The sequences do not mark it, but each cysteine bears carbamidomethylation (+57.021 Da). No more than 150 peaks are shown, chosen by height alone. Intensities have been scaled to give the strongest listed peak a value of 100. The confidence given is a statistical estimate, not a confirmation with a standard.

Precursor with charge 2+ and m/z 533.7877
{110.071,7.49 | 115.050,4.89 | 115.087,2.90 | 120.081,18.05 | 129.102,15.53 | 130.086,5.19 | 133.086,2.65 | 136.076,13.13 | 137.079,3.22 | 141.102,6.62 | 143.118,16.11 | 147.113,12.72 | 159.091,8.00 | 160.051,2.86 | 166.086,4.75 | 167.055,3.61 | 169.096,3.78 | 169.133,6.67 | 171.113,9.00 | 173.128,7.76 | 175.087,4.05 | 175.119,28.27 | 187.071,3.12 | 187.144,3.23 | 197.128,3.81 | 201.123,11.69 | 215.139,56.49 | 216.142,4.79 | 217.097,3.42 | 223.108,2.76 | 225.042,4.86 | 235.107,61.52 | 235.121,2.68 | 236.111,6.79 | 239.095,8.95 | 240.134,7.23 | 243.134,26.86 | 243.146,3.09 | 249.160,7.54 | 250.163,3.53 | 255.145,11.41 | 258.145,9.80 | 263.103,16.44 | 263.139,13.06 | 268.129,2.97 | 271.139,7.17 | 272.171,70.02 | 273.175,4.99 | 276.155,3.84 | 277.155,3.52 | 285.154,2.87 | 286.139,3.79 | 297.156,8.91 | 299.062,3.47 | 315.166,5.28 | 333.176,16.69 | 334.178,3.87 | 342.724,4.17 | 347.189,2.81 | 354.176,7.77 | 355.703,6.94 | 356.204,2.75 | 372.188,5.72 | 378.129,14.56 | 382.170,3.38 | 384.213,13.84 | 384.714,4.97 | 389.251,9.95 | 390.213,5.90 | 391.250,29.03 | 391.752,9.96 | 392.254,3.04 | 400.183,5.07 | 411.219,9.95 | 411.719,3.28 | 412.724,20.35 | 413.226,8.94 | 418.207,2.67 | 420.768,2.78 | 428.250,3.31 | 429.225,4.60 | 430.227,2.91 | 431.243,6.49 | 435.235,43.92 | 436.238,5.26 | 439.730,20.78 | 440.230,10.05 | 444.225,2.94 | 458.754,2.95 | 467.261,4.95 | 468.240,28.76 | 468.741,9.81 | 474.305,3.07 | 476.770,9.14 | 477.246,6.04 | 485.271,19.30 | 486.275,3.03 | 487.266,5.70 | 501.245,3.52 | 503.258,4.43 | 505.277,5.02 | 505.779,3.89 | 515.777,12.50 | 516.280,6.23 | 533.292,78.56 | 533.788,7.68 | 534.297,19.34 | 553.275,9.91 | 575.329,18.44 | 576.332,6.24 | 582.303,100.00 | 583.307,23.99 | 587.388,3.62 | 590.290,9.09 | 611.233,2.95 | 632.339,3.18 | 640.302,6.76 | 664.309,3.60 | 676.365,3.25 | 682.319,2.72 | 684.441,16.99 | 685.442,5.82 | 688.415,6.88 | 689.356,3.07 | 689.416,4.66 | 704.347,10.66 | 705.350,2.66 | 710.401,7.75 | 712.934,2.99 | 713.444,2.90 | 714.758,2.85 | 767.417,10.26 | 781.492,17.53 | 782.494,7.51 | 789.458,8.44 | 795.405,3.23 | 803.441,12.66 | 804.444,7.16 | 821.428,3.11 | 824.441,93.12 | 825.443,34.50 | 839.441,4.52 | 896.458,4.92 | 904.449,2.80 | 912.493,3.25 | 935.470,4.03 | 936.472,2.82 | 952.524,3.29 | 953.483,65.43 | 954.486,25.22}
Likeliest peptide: IEK[GG]FYPR
Confidence in the match: near certain
Alternative assignments: none found
Formula: C50H75N13O13 | Calculated monoisotopic mass: 1065.5607 Da | Precursor mass error: +0.1 ppm | Matched intensity: 46% | Cleavages seen: 6 of 6 | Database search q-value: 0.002 | Protein match: 40s ribosomal protein s17 (A0A0F7SNK2) | Protein positions: 73-79 | Taxon: Phaffia rhodozyma | Cleavage: one end was not made by the enzyme
Explained peaks:
Imm-F	120.081
Imm-Y	136.076
Imm-Y 13C	137.079
y1	175.119
a2	215.139
a2 13C	216.142
b2	243.134
y2-NH3	255.145
y2	272.171
y2 13C	273.175
internal EK[GG]-H2O	354.176
internal EK[GG]	372.188
internal K[GG]F	390.213
y5²⁺	412.724
y5²⁺ 13C	413.226
y3-NH3	418.207
y3	435.235
y3 13C	436.238
b3-H2O	467.261
b3-NH3	468.240
y6²⁺	477.246
b3	485.271
b3 13C	486.275
precursor²⁺	533.788
internal K[GG]FY	553.275
y4	582.303
y4 13C	583.307
b4	632.339
internal EK[GG]FY	682.319
b5	795.405
y5	824.441
y5 13C	825.443
y6-H2O	935.470
y6-H2O 13C	936.472
y6	953.483
y6 13C	954.486

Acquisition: The sample comes from Phaffia rhodozyma. Experimental condition: strain: CBS 6938; material: cells; time: 12 h culture; extract: K-ε-GG ubiquitin remnant peptide enrichment. Digestion protease: trypsin. Spectra were recorded on Q Exactive HF-X using HCD fragmentation.